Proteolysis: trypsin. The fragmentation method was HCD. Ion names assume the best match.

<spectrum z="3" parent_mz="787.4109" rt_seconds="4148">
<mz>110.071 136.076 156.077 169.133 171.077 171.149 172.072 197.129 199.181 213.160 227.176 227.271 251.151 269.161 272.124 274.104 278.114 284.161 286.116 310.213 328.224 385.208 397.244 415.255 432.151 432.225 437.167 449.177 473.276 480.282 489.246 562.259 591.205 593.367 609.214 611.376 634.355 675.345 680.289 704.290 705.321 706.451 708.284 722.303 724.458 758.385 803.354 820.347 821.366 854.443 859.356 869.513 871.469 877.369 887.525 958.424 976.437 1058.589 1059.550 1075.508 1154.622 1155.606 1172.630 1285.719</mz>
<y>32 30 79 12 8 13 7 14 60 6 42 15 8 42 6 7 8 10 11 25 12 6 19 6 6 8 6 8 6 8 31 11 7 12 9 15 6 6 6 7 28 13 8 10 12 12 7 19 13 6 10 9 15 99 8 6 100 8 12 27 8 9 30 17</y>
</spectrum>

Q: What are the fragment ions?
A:
  976.437 y9
  877.369 y8
  156.077 y1
  199.181 a2
  227.176 b2
  269.161 y2
  110.071 imm. H
  489.246 y4
  1172.630 b11
  136.076 imm. Y
  705.321 y6
  1075.508 y10
  310.213 b3-18
  820.347 y7
  397.244 b4-18
  1285.719 b12
  611.376 b6
  197.129 internal PV
  706.451 b7-18
  724.458 b7
  169.133 internal PV-28
  593.367 b6-18
  328.224 b3
  286.116 internal NGN
  859.356 y8-18
  284.161 internal SPV
  1155.606 b11-17
  869.513 b8-18
  449.177 internal YNGN
  1058.589 b10
  251.151 y2-18
  432.225 y3
  887.525 b8
  1154.622 b11-18
  278.114 internal YN
  172.072 internal NG
  274.104 internal SEG
  958.424 y9-18
  473.276 internal PVLY
  213.160 internal VL
  437.167 internal SEGY
  415.255 b4
  272.124 internal VGD
  385.208 internal TSPV

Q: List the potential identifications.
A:
#1 LLTSPVLYNGNLVVGDSEGYLH - 99%